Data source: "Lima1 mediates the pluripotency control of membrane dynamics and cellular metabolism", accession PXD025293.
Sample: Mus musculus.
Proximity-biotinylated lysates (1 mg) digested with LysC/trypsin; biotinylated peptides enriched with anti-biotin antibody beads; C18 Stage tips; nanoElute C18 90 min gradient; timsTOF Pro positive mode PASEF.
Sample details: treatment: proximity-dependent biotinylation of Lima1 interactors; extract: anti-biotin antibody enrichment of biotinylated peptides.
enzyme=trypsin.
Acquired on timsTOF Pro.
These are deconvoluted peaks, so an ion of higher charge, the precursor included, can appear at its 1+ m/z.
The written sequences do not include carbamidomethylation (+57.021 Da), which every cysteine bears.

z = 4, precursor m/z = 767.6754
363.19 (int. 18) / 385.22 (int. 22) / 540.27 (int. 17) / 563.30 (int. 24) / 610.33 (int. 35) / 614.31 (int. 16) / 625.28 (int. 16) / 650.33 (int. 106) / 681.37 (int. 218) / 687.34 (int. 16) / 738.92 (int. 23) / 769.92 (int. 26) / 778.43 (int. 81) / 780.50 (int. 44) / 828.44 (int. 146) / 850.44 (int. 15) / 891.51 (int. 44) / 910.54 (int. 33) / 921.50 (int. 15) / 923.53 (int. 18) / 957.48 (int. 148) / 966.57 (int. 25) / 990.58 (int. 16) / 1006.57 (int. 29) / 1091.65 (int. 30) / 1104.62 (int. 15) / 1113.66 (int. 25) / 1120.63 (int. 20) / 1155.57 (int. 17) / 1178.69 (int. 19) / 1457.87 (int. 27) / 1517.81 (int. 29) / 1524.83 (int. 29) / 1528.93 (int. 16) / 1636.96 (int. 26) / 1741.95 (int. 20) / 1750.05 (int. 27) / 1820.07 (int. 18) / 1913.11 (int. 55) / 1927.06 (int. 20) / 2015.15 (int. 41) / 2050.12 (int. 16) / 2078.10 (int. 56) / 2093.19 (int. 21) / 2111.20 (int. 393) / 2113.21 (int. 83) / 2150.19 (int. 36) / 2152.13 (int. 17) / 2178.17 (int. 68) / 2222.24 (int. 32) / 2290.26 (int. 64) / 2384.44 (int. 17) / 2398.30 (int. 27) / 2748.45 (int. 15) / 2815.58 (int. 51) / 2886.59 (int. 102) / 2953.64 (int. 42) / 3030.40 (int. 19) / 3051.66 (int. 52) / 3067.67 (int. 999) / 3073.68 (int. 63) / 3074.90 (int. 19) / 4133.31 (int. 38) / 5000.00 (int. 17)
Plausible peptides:
- DIRPGAAFEPTYIYRLLTVIKSSLSEK, probability 99%
Elemental formula: C141H227N35O41; Precursor error: -0.9 ppm; Backbone bonds with an ion: 15 of 26; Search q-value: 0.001; Source protein: Ubiquitin carboxyl-terminal hydrolase 10 (Usp10, P52479); Measured neutral mass: 3066.672 Da; Order not shown by the fragments: I2-R3, P4-A6, P10-T11, Y14-T18, S23-L24, S25-K27
Peak assignments:
363.19 (int. 18) [y_3] / 385.22 (int. 22) [b_3] / 540.27 (int. 17) [?] / 563.30 (int. 24) [y_5] / 610.33 (int. 35) [b_6] / 614.31 (int. 16) [?] / 625.28 (int. 16) [?] / 650.33 (int. 106) [y_6] / 681.37 (int. 218) [b_7] / 687.34 (int. 16) [?] / 738.92 (int. 23) [y_26^4] / 769.92 (int. 26) [?] / 778.43 (int. 81) [y_7] / 780.50 (int. 44) [?] / 828.44 (int. 146) [b_8] / 850.44 (int. 15) [?] / 891.51 (int. 44) [y_8] / 910.54 (int. 33) [?] / 921.50 (int. 15) [?] / 923.53 (int. 18) [?] / 957.48 (int. 148) [b_9] / 966.57 (int. 25) [?] / 990.58 (int. 16) [y_9] / 1006.57 (int. 29) [?] / 1091.65 (int. 30) [?] / 1104.62 (int. 15) [?] / 1113.66 (int. 25) [?] / 1120.63 (int. 20) [y_19^2] / 1155.57 (int. 17) [b_11] / 1178.69 (int. 19) [?] / 1457.87 (int. 27) [?] / 1517.81 (int. 29) [?] / 1524.83 (int. 29) [?] / 1528.93 (int. 16) [?] / 1636.96 (int. 26) [y_14] / 1741.95 (int. 20) [?] / 1750.05 (int. 27) [y_15] / 1820.07 (int. 18) [?] / 1913.11 (int. 55) [y_16] / 1927.06 (int. 20) [?] / 2015.15 (int. 41) [?] / 2050.12 (int. 16) [a_18] / 2078.10 (int. 56) [b_18] / 2093.19 (int. 21) [y_18-H2O] / 2111.20 (int. 393) [y_18] / 2113.21 (int. 83) [?] / 2150.19 (int. 36) [?] / 2152.13 (int. 17) [?] / 2178.17 (int. 68) [?] / 2222.24 (int. 32) [y_19-H2O] / 2290.26 (int. 64) [b_20] / 2384.44 (int. 17) [?] / 2398.30 (int. 27) [?] / 2748.45 (int. 15) [?] / 2815.58 (int. 51) [?] / 2886.59 (int. 102) [?] / 2953.64 (int. 42) [?] / 3030.40 (int. 19) [?] / 3051.66 (int. 52) [?] / 3067.67 (int. 999) [parent] / 3073.68 (int. 63) [?] / 3074.90 (int. 19) [?] / 4133.31 (int. 38) [?] / 5000.00 (int. 17) [?]